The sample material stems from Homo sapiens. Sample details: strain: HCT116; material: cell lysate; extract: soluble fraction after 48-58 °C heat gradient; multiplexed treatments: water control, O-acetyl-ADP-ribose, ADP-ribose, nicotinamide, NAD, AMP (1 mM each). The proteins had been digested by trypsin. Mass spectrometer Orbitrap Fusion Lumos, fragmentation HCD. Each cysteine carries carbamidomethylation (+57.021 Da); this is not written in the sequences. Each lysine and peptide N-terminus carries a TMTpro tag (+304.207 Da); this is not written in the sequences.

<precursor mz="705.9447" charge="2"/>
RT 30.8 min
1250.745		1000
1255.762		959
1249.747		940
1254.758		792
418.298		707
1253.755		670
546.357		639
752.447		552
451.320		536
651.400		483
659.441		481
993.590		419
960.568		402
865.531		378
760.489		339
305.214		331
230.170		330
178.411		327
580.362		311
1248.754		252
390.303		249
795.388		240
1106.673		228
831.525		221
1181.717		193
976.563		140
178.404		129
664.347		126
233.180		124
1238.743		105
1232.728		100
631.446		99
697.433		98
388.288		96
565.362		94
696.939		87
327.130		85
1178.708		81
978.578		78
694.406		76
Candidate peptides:
* LQLTAEK: near certain, 99%
Formula: C51[13C]14H113N11[15N]4O18
Backbone bonds with an ion: 6 of 6
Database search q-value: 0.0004
Species: Homo sapiens
Precursor neutral mass: 1409.875 Da
Termini: one end was not made by the enzyme
Order taken from the database: none
Annotation: 305.214 is intact tag, 390.303 is a1+, 418.298 is b1+, 451.320 is y1+, 546.357 is b2+, 580.362 is y2+, 631.446 is a3+, 651.400 is y3+, 659.441 is b3+, 696.939 is precursor-H2O++, 697.433 is precursor-NH3++, 752.447 is y4+, 760.489 is b4+, 831.525 is b5+, 865.531 is y5+, 960.568 is b6+, 976.563 is y6-NH3+, 993.590 is y6+